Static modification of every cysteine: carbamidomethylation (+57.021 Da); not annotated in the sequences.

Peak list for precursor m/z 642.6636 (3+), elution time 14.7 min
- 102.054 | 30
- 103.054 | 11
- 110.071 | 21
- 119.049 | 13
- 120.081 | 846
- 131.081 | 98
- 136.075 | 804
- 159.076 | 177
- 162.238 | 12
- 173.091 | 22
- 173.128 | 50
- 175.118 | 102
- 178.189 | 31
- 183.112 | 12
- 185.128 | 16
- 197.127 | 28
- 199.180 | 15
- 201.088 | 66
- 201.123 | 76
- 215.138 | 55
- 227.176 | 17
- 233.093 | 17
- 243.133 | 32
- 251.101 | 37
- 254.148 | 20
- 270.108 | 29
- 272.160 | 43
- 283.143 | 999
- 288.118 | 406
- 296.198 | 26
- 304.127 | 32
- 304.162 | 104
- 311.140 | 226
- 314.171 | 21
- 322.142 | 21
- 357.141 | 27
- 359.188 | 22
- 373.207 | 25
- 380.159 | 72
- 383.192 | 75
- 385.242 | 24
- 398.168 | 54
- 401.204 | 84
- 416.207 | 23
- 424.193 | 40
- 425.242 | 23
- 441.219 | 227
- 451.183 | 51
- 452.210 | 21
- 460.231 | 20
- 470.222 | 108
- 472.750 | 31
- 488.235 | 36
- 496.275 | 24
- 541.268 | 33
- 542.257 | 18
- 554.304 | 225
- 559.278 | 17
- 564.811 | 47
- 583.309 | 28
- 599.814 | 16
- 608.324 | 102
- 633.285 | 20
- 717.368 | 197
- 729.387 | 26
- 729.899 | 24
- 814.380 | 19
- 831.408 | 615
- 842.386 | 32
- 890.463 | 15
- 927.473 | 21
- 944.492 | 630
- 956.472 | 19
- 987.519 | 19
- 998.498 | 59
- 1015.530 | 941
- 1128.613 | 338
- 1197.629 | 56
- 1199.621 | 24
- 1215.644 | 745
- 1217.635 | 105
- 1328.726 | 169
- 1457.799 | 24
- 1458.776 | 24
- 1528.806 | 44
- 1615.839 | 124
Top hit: FYSAEISLALNYLHER
Estimated probability: 99%
PTMs: none
Elemental formula: C89H132N22O26
Calculated monoisotopic mass: 1924.9683 Da
Error: +0.3 ppm
Share of listed intensity explained: 91%
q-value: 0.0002
Fragment ions:
102.054,immonium E
110.071,immonium H
120.081,immonium F
131.081,int SA-CO
136.075,immonium Y
159.076,int SA
173.091,int AE-CO
173.128,int IS-CO
175.118,y1
183.112,int IS-H2O
185.128,int LA
201.088,int AE
201.123,int IS
215.138,int EI-CO
233.093,int YS-H2O
243.133,int EI
251.101,int YS
254.148,int SLA-H2O
270.108,int SAE-H2O
272.160,int SLA
283.143,a2
288.118,int SAE
304.127,int YSA-H2O
304.162,y2
311.140,b2
314.171,int AEI
322.142,int YSA
359.188,y5²⁺
380.159,b3-H2O
385.242,int ISLA
398.168,b3
401.204,int SAEI
416.207,y6²⁺
424.193,y3-NH3
441.219,y3
451.183,int YSAE
472.750,y7²⁺
554.304,y4
564.811,y9²⁺
599.814,y10-NH3²⁺
608.324,y10²⁺
717.368,y5
729.387,y12²⁺
814.380,y6-NH3
831.408,y6
927.473,y7-NH3
944.492,y7
998.498,y8-NH3
1015.530,y8
1128.613,y9
1197.629,y10-H2O
1215.644,y10
1328.726,y11
1528.806,y13
1615.839,y14

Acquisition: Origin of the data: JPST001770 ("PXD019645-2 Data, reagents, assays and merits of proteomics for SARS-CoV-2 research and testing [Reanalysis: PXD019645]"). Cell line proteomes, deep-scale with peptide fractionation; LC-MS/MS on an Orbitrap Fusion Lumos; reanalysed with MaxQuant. The protease used was trypsin. Spectrometer: Orbitrap Fusion Lumos.